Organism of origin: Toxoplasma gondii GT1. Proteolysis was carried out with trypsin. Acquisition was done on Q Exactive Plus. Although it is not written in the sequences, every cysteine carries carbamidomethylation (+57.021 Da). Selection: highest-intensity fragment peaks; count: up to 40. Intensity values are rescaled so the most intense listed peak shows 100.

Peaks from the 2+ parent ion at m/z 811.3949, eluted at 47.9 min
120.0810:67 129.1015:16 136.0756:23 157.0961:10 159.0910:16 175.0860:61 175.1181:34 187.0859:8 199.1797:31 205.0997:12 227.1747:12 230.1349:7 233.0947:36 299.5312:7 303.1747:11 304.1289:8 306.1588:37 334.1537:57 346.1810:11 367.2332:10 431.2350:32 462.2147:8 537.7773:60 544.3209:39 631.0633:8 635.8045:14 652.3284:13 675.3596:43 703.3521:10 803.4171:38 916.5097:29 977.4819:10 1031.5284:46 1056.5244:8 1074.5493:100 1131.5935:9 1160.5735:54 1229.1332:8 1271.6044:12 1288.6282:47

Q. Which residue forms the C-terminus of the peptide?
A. Arginine, written R.

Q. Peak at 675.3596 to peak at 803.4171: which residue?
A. Difference 128.0575, in line with glutamine (Q) (residue mass 128.0586).

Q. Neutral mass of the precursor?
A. The value is 1620.775 Da, the product of (m/z − 1.00728) and 2.

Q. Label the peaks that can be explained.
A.
| m/z | ion |
|---|---|
| 175.1181 | y1 +R |
| 303.1747 | y2 +Q |
| 431.2350 | y3 +Q |
| 544.3209 | y4 +L |
| 675.3596 | y5 +M |
| 803.4171 | y6 +Q |
| 916.5097 | y7 +L |
| 1031.5284 | y8 +D |
| 1160.5735 | y9 +E |
| 1288.6282 | y10 +Q |
| 334.1537 | b2 +FW |
| 462.2147 | b3 +Q |
| 1271.6044 | y10-NH3 |
| 635.8045 | y10-H2O²⁺ |
| 306.1588 | a2 |
| 120.0810 | Imm-F |
| 159.0910 | Imm-W |

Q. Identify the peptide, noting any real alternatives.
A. FWQEDLQMLQQR (99%)

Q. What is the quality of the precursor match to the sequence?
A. Calc. m/z 811.3932, error +2.1 ppm.

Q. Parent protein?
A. NPL4 family protein (TGGT1_271440, A0A125YWP4), residues 210 to 221.

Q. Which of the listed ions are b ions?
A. b2 and b3.

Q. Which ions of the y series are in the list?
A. y1, y2, y3, y4, y5, y6, y7, y8, y9 and y10.